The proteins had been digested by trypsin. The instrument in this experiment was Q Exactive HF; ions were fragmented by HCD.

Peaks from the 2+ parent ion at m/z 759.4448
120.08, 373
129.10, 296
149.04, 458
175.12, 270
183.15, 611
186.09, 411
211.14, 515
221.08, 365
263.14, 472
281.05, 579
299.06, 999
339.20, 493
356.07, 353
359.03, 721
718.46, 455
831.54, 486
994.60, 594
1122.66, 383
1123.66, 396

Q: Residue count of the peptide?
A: Residue count: 13.

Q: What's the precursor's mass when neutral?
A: Neutral mass: 1516.875 Da; formula: (m/z − 1.00728) × 2.

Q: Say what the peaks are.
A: y1 at 175.12 | y6 at 718.46 | y7 at 831.54 | y8 at 994.60 | y9 at 1122.66 | b2 at 186.09 | int PLQ at 339.20 | F immonium at 120.08 | y9 iso1 at 1123.66

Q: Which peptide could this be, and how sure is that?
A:
1. ANPLQYIAVLFLR (confidence 0.99)

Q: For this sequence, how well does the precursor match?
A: By calculation the m/z is 759.4456, which means an error of -1.0 ppm.

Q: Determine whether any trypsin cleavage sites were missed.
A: None.

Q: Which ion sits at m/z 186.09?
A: mz=186.09; ion=b2; description=the first 2 residues (AN), charge 1+